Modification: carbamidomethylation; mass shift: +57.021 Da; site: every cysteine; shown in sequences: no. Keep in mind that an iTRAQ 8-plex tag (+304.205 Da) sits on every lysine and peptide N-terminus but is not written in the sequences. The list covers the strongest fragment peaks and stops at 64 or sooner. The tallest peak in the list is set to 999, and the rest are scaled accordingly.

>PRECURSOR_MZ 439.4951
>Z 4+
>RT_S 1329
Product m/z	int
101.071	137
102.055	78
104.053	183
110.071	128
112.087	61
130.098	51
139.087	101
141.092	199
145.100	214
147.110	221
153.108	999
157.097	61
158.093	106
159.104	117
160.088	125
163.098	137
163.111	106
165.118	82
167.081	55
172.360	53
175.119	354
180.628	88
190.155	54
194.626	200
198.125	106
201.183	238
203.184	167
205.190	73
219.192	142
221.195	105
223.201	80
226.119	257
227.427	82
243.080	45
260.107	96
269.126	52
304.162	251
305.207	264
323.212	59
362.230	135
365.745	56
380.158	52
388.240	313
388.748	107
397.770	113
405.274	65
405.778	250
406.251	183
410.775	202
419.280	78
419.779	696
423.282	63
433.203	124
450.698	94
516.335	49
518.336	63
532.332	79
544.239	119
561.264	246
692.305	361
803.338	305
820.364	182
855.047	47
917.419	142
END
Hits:
1. TKPQMQEER [99%]
Monoisotopic mass: 1753.9606 Da; Mass error: -5.3 ppm; Matched intensity: 29%; Bond coverage: 7 of 8; Observed mass: 1753.951 Da
Peak labels: 692.305 [y5]; 175.119 [y1]; 803.338 [y6-NH3]; 304.162 [y2]; 561.264 [y4]; 410.775 [b2-H2O²⁺]; 104.053 [immonium M]; 820.364 [y6]; 917.419 [y7]; 101.071 [immonium Q]; 433.203 [y3]; 544.239 [y4-NH3]; 158.093 [y1-NH3]; 450.698 [y7-NH3²⁺]; 102.055 [immonium E]; 112.087 [immonium R-NH3]

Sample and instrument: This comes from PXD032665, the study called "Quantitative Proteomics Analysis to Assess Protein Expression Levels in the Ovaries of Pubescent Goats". The sample was prepared from Capra hircus. Conditions of this sample: strain: Anhui white goat; material: ovary; itraq mix: prepubertal and pubertal ovaries. The proteins had been digested by trypsin. Source instrument: Q Exactive HF.